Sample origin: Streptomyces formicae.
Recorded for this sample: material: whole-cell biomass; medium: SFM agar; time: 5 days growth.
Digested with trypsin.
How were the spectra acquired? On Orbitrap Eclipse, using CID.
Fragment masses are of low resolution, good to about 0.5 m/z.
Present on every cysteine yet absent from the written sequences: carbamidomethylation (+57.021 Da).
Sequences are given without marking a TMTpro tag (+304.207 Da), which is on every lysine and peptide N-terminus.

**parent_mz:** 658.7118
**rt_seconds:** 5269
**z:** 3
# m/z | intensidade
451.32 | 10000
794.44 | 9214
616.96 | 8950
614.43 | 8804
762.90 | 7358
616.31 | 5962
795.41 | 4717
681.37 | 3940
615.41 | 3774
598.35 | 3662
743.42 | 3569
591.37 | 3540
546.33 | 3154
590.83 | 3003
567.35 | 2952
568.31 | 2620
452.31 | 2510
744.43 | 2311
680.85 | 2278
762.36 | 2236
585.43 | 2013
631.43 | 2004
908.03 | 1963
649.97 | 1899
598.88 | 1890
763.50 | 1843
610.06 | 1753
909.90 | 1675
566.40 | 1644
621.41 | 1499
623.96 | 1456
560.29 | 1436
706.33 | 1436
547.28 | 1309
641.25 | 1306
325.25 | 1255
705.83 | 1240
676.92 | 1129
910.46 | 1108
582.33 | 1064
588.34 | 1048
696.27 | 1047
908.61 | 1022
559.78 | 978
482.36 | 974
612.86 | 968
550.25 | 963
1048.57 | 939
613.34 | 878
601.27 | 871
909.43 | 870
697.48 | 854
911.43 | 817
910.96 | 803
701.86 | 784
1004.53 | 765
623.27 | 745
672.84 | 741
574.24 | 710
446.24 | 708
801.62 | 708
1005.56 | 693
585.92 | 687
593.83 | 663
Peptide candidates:
  AFGDVPLNLEYK 0.99
Modifications: only the fixed ones
Theoretical neutral mass: 1973.1119 Da
Error: +0.8 ppm
Matched intensity: 45%
Bond coverage: 7 of 11
Neutral mass: 1973.114 Da
Annotated peaks:
m/z 451.32: y1
m/z 614.43: y2
m/z 743.42: y3
m/z 590.83: y7^2+
m/z 794.44: b5
m/z 446.24: b6^2+
m/z 1004.53: b7
m/z 559.78: b8^2+
m/z 616.31: b9^2+
m/z 681.37: b10^2+
m/z 762.90: b11^2+
m/z 452.31: y1 isotope
m/z 615.41: y2 isotope
m/z 795.41: b5 isotope